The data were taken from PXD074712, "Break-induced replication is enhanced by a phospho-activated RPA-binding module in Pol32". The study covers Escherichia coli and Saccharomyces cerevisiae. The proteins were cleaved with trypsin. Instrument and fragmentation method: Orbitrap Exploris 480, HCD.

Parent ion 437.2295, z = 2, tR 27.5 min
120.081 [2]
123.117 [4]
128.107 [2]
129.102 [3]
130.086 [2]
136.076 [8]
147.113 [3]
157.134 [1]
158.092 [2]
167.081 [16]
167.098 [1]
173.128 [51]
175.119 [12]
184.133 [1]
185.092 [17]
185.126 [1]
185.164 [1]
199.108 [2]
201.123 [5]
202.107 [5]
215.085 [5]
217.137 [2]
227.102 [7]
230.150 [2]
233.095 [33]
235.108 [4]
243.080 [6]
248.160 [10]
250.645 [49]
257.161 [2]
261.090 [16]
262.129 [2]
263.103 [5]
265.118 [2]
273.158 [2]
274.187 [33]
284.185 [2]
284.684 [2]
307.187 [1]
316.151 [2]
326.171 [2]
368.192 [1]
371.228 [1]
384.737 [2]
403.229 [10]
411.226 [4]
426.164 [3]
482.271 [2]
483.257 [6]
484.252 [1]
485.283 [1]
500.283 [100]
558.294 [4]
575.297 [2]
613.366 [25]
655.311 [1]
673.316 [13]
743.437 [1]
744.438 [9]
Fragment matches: y1 +R (175.12) | y2 +V (274.19) | y3 +E (403.23) | y4 +P (500.28) | y4²⁺ (250.65) | y5 +L (613.37) | y5²⁺ (307.19) | b2 +EM (261.09) | y1-NH3 (158.09) | y2-NH3 (257.16) | y4-H2O (482.27) | y4-NH3 (483.26) | b2-H2O (243.08) | a2 (233.10) | internal PE-CO (199.11) | internal PE (227.10) | internal PEV (326.17)
Peptide: EMLPEVR [99%]
PTMs: none
Elemental formula: C37H64N10O12S
Monoisotopic mass: 872.4426 Da
Mass error: +2.1 ppm
Matched intensity: 60%
Backbone bonds with an ion: 5 of 6
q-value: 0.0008
Protein: Glycerol kinase (glpK, P0A6F4)
Order taken from the database: E1-M2